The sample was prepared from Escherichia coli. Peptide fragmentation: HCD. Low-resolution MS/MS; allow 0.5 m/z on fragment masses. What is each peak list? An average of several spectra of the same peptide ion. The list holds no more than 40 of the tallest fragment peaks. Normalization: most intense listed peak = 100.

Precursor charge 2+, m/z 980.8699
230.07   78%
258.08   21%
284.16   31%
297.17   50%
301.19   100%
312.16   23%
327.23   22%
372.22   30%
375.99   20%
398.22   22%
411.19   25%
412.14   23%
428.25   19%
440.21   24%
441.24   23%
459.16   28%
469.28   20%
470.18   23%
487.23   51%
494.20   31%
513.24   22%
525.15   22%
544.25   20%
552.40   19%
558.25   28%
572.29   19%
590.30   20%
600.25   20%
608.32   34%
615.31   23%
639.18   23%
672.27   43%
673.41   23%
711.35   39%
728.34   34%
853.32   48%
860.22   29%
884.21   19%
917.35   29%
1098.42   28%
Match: NDAADLGAAGGMGGMGGM(+15.99)GGM(+15.99)M 55%; NDAADLGAAGGMGGMGGM(+15.99)GGMM(+15.99) 45%
Protein match: Chaperonin GroEL (groEL, P0A6F5); Location: 527-548; Protein's organism: Escherichia coli
Peak assignments (top candidate): 230.07 is b2+; 284.16 is b3-NH3+; 297.17 is y2+; 301.19 is b3+; 372.22 is b4+; 411.19 is y4+; 459.16 is a5+; 469.28 is b5-H2O+; 470.18 is b5-NH3+; 487.23 is b5+; 558.25 is y5+; 572.29 is a6+; 600.25 is b6+; 615.31 is y6+; 672.27 is y7+; 673.41 is y7+ isotope; 711.35 is b8-NH3+; 728.34 is b8+; 860.22 is y9+; 917.35 is y10+